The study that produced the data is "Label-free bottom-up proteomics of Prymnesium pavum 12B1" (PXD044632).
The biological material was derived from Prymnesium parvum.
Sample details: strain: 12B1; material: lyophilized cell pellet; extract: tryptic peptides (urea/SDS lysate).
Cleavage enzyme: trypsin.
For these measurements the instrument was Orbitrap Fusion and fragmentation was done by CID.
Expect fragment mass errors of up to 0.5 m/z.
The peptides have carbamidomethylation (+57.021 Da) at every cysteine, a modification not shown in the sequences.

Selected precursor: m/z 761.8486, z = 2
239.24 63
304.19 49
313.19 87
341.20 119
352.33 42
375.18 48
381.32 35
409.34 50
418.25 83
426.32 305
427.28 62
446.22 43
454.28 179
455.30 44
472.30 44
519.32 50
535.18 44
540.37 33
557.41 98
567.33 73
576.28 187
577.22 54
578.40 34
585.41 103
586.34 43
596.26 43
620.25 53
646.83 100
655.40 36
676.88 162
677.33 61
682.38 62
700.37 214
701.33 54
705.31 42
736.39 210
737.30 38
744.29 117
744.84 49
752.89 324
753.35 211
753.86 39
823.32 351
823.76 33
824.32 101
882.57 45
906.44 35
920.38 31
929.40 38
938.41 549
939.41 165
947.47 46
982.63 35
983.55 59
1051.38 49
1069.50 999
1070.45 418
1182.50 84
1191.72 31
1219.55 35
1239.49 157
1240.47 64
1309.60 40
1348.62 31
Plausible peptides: {"LGLGIMDSCGTNER": 0.99}
Mods: only the fixed ones | Elemental formula: C60H103N19O23S2 | Matched intensity: 79% | Cleavages seen: 13 of 13 | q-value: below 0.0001 | Organism: Prymnesium parvum | Neutral mass: 1521.683 Da | Order not shown by the fragments: none
Interpreted peaks:
304.19,y2
418.25,y3
519.32,y4
576.28,y5
736.39,y6
823.32,y7
938.41,y8
1069.50,y9
535.18,y9²⁺
1182.50,y10
1239.49,y11
620.25,y11²⁺
676.88,y12²⁺
705.31,y13²⁺
341.20,b4
454.28,b5
585.41,b6
700.37,b7
947.47,b9
1219.55,b12
1348.62,b13
920.38,y8-H2O
1051.38,y9-H2O
567.33,b6-H2O
682.38,b7-H2O
929.40,b9-H2O
313.19,a4
426.32,a5
557.41,a6
752.89,p-H2O²⁺
455.30,b5 iso1
577.22,y5 iso1
586.34,b6 iso1
701.33,b7 iso1
737.30,y6 iso1
939.41,y8 iso1
1070.45,y9 iso1
1240.47,y11 iso1